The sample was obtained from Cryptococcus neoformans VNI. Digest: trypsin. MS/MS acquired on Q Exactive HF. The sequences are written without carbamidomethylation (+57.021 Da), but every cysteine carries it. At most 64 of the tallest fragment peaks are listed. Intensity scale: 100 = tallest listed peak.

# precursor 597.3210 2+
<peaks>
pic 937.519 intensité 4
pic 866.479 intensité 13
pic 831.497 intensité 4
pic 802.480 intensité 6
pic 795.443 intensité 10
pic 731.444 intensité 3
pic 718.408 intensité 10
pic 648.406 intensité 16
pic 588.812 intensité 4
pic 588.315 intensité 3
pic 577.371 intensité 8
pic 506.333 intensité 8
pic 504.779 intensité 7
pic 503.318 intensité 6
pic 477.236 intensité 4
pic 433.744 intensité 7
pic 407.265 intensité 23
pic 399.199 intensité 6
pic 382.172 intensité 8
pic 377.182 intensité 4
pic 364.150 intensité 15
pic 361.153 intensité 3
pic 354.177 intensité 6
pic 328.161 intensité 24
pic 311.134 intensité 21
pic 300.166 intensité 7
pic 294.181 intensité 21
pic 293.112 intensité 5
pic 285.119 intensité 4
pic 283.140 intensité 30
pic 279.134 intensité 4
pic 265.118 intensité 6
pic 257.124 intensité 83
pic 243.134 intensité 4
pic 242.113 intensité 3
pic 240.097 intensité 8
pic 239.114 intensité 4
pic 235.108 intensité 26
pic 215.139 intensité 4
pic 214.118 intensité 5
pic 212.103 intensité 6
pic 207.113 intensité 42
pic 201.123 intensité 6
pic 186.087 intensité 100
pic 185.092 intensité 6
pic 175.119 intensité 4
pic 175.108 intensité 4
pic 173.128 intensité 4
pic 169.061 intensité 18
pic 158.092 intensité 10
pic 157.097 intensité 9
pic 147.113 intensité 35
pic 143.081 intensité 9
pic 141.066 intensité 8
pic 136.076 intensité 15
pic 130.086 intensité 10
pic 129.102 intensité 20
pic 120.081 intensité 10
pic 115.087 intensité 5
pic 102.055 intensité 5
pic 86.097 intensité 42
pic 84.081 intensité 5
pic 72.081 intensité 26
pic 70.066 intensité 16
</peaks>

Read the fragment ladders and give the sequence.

The precursor, m/z 597.3210 with charge state 2+, has neutral mass 1192.627 Da.

y series read C-terminus first; origin at water plus a proton (19.018):
y1 147.113: +128.095 = K
y2 294.181: +147.068 = F
y3 407.265: +113.084 = L/I
y4 506.333: +99.068 = V
y5 577.371: +71.038 = A
y6 648.406: +71.035 = A
y7 795.443: +147.037 = M(+15.99)
y8 866.479: +71.036 = A
y9 937.519: +71.040 = A
Subtract the last y ion from the whole peptide (MH+): 256.12 = perhaps Q + Q

b ladder (N-terminus first), start = proton (1.007):
b2 186.087: +185.080 = tentatively A + N, or G + Q, order unknown
b3 257.124: +71.037 = A
b4 328.161: +71.037 = A
b5 399.199: +71.038 = A

From these steps alone: [185.080]AAAM[Oxidation]AAVLFK. L is written for L/I.

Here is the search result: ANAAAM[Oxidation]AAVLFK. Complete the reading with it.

The gap of 185.080 is AN, calculated 185.080.
Whole peptide: calculated 1192.627 Da, measured 1192.627.

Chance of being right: 0.99
Marked peaks: {"147.113": "y1", "294.181": "y2", "407.265": "y3", "506.333": "y4", "577.371": "y5", "648.406": "y6", "795.443": "y7", "866.479": "y8", "433.744": "y8^2+", "937.519": "y9", "504.779": "y10^2+", "186.087": "b2", "257.124": "b3", "328.161": "b4", "399.199": "b5", "129.102": "y1-H2O", "130.086": "y1-NH3", "731.444": "y7-CH4SO", "802.480": "y8-CH4SO", "169.061": "b2-NH3", "239.114": "b3-H2O", "240.097": "b3-NH3", "311.134": "b4-NH3", "382.172": "b5-NH3", "158.092": "a2", "300.166": "a4", "588.315": "parent-H2O^2+", "588.812": "parent-NH3^2+", "115.087": "AA-CO internal", "143.081": "AA internal", "214.118": "AAA internal", "361.153": "AAAM[Oxidation] internal", "72.081": "immonium V", "84.081": "immonium K-NH3", "86.097": "immonium L/I", "120.081": "immonium F"}